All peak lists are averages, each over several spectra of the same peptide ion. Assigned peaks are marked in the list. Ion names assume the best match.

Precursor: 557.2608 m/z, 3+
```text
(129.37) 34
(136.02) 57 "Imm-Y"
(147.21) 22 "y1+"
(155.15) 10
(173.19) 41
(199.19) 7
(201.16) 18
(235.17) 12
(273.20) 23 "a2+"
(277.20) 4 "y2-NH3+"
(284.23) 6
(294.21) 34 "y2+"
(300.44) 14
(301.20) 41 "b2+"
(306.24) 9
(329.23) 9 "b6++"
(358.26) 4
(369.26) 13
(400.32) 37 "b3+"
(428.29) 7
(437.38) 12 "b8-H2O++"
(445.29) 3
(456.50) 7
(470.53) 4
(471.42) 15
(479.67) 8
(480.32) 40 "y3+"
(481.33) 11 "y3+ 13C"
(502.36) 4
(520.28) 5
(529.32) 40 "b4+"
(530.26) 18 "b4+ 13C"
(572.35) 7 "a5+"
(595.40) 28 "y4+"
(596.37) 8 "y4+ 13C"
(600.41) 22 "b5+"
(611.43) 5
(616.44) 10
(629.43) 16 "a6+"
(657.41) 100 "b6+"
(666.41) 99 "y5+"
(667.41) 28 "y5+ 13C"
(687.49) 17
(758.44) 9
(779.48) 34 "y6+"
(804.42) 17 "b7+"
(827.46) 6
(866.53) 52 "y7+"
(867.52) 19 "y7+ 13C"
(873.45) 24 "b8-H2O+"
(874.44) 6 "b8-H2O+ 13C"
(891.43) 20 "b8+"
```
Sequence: HYVEAGM(ox)SLADWFK
Probability correct: 99%
Other possibilities: nothing close
PTMs: oxidation on M7
Formula: C77H108N18O22S
Calculated monoisotopic mass: 1668.7606 Da
Bond coverage: 12 of 13

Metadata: The biological material was derived from Zea mays. The data were collected using HCD fragmentation. The fragment scans are low resolution (about ±0.5 m/z).